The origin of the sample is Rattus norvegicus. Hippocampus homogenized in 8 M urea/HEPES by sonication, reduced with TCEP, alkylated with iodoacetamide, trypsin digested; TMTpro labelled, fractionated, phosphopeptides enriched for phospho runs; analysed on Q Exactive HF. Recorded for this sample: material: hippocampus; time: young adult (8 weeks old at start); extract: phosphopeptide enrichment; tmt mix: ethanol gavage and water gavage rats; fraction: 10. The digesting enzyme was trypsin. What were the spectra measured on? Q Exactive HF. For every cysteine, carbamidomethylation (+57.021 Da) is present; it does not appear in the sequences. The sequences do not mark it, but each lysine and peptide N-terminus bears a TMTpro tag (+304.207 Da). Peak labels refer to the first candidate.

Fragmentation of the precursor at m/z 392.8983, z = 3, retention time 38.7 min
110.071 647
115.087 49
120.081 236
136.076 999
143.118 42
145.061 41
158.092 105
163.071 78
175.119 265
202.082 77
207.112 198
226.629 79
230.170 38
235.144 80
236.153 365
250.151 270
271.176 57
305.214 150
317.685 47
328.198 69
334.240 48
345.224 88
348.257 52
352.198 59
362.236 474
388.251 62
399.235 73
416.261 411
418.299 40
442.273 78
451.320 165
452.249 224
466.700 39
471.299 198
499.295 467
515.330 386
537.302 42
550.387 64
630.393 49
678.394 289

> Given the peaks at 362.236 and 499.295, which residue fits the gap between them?
The separation is 137.059, consistent with histidine (H) at residue mass 137.059.

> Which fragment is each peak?
175.12: y1 +R, 345.22: y3 +GL, 416.26: y4 +A, 515.33: y5 +V, 678.39: y6 +Y, 362.24: b1 +G, 499.30: b2 +H, 250.15: b2^2+, 158.09: y1-NH3, 271.18: y2-NH3, 328.20: y3-NH3, 399.24: y4-NH3, 334.24: a1, 471.30: a2, 110.07: H immonium, 136.08: Y immonium, 305.21: tag ion

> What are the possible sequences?
GHYVAGLR (near certain, 99%)